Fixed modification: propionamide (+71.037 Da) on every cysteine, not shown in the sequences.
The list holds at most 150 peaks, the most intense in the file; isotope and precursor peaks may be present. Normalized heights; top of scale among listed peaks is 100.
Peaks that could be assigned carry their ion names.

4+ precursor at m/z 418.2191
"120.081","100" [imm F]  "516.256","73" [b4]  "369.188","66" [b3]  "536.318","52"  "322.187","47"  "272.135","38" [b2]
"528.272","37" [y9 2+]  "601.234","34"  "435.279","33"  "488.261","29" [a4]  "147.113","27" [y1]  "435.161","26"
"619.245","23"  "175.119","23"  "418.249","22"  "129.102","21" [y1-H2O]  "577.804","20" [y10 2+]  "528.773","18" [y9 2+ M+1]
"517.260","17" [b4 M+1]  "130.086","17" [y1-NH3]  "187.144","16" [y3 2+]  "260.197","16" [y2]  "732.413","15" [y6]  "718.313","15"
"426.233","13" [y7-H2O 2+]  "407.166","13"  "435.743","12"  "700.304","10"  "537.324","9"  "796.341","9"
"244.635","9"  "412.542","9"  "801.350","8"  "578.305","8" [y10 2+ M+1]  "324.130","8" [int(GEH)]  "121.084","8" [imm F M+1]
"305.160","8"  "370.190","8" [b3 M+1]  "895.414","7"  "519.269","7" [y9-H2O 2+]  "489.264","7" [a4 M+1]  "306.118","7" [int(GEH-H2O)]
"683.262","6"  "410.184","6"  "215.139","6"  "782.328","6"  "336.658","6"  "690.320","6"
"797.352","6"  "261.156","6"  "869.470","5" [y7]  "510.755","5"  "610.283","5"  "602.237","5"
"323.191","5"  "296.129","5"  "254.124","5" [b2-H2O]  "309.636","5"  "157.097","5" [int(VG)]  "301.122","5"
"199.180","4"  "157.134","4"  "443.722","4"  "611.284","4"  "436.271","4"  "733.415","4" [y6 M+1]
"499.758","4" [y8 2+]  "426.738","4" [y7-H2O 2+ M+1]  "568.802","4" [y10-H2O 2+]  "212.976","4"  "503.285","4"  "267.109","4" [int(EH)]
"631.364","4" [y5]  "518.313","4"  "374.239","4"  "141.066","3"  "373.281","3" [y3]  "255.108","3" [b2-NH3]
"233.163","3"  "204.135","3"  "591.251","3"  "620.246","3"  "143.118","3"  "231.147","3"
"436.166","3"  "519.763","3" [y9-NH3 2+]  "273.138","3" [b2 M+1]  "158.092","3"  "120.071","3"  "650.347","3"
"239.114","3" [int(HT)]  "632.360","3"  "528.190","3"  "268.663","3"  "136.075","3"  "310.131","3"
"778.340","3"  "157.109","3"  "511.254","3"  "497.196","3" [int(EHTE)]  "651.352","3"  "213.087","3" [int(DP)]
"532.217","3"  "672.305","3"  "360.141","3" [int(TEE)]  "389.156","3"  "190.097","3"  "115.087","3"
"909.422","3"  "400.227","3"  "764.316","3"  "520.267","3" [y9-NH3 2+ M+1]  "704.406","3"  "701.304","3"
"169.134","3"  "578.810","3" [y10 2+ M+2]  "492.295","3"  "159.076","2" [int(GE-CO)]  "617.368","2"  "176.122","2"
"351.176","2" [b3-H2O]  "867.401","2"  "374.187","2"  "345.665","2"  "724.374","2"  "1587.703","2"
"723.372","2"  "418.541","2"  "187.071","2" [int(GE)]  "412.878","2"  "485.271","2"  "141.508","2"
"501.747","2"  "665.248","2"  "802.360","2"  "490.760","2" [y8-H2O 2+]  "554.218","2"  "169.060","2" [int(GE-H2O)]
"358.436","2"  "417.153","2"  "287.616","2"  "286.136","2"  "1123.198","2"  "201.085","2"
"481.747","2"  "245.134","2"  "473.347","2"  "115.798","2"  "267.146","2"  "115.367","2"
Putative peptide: RDPFVGEHTEEILK - very strong
Modifications: none | Calculated mass: 1668.8471 Da | Mass error: +0.1 ppm | Cleavages seen: 11 of 13 | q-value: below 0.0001 | Protein match: Alpha-methylacyl-CoA racemase (AMACR, Q148I9) | Location: 341-354 | Precursor neutral mass: 1668.847 Da | Order not fixed by the main ion series: R1-D2

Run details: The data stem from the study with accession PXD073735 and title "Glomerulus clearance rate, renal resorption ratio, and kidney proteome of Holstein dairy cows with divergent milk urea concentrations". Species: Bos taurus. The sample: strain: German Holstein; material: kidney cortex and medulla; medium: total mixed ration, 15% crude protein. Protein digestion was performed with trypsin. Run on Q Exactive HF.